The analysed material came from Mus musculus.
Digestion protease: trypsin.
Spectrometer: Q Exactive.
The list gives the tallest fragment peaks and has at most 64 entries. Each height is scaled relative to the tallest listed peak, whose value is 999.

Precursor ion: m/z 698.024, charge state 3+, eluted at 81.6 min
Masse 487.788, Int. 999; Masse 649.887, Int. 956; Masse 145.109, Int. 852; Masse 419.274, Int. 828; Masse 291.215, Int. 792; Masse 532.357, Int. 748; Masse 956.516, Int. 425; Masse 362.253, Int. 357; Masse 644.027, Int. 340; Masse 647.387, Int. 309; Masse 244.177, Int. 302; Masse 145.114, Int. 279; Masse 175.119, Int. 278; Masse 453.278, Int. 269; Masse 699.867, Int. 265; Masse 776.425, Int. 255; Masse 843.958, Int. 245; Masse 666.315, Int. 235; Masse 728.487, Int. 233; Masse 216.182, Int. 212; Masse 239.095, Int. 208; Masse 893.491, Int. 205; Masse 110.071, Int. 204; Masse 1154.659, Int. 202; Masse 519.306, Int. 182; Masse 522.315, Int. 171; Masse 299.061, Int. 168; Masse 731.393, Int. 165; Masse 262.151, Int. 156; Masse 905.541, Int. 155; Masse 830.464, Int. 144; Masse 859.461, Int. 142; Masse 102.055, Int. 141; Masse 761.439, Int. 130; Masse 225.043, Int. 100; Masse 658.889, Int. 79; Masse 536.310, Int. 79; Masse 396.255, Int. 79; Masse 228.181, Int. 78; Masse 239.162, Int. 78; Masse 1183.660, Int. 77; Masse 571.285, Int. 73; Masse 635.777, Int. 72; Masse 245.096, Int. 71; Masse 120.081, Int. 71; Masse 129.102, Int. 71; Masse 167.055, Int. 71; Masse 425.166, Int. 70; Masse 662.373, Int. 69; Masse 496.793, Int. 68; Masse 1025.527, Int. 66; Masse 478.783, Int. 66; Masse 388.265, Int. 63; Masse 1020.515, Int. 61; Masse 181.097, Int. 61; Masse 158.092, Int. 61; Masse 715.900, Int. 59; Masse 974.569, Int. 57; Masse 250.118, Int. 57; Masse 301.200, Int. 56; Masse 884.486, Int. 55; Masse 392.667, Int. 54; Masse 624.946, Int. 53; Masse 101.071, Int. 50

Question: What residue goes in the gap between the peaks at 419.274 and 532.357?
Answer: Delta = 113.083; match: leucine or isoleucine (L/I) (residue mass 113.084).

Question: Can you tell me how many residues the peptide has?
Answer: A total of 14 residues.

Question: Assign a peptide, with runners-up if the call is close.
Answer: [+144.1021]-VFQK[+144.1021]NS[+79.9663]PM[+15.9949]EDLGAK[+144.1021] (confidence 0.99)

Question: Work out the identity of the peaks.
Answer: immonium Q 101.071, immonium E 102.055, immonium F 120.081, cleaved tag 145.109, a1 216.182, b1 244.177, internal-PM[+15.9949] 245.096, y1 291.215, y2 362.253, b4 2+ 396.255, y3 419.274, b5 2+ 453.278, b6-H3PO4 2+ 487.788, b3 519.306, y4 532.357, b7-H3PO4 2+ 536.310, y5 647.387, internal-FQK[+144.1021]N 662.373, y6 776.425, y7-CH4SO 859.461, b5 905.541, y8-CH4SO 956.516, b6-H3PO4 974.569, y8 1020.515

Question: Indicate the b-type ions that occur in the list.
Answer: b1, b3, b4 and b5.